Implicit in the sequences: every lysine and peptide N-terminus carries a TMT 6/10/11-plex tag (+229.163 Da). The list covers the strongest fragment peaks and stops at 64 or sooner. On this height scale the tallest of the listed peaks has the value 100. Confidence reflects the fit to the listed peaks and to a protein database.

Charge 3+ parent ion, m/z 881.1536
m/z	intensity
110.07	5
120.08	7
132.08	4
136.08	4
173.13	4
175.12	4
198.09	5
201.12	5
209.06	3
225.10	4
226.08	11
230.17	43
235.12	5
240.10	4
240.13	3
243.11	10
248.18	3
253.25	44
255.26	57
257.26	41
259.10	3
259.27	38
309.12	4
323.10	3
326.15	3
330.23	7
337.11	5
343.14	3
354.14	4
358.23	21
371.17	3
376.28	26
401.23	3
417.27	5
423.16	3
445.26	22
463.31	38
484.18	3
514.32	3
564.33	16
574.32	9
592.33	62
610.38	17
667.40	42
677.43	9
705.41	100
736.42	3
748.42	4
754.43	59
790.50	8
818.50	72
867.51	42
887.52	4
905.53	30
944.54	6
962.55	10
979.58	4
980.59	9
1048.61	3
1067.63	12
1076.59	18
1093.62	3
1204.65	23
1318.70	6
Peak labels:
705.41	b4
818.50	b5
592.33	b3
754.43	y5
230.17	tag ion
667.40	y4
867.51	y6
463.31	y2
905.53	b6
376.28	y1
1204.65	b9
445.26	b2
358.23	b1
1076.59	b8
610.38	y3
564.33	a3
1067.63	y8
243.11	int. NQ
962.55	b7
980.59	y7
574.32	b3-H2O
790.50	a5
120.08	immonium F
330.23	a1
1318.70	b10
944.54	b7-H2O
201.12	int. LS
417.27	a2
173.13	int. LS-CO
887.52	b6-H2O
259.10	int. SGN
736.42	y5-H2O
371.17	int. QNQ
Best hit: QSFLLSGNQNQQSILSGFSK
P(correct): 0.99
Elemental formula: C111[13C]8H191N29[15N]2O36
Mass error: +4.3 ppm
Matched intensity: 72%
Cleavages seen: 18 of 19
Observed mass: 2640.439 Da

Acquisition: The sample derives from Lathyrus oleraceus subsp. oleraceus. Conditions of this sample: material: seed protein isolate. Cleavage enzyme: trypsin. Mass spectrometer used: Q Exactive.